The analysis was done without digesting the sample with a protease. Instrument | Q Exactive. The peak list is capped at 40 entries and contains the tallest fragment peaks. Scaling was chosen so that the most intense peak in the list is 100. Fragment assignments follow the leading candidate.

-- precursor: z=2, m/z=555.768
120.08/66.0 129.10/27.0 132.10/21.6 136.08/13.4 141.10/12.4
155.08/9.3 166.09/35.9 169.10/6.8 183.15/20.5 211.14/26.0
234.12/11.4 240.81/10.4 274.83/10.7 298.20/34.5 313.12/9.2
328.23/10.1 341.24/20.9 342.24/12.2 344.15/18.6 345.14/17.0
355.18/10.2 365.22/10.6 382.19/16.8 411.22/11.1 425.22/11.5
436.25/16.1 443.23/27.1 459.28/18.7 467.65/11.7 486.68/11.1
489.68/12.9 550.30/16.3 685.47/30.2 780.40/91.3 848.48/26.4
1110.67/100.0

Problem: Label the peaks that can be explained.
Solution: 166.09 (y(1)), 313.12 (y(2)), 169.10 (b(2)), 436.25 (b(5)), 550.30 (b(6)), 780.40 (b(8)-H2O), 141.10 (a(2)), 365.22 (internal PGPI), 120.08 (F immonium)

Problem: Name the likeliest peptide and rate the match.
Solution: APGPINFTM(+15.99)F, secure

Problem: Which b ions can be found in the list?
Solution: b2, b5 and b6.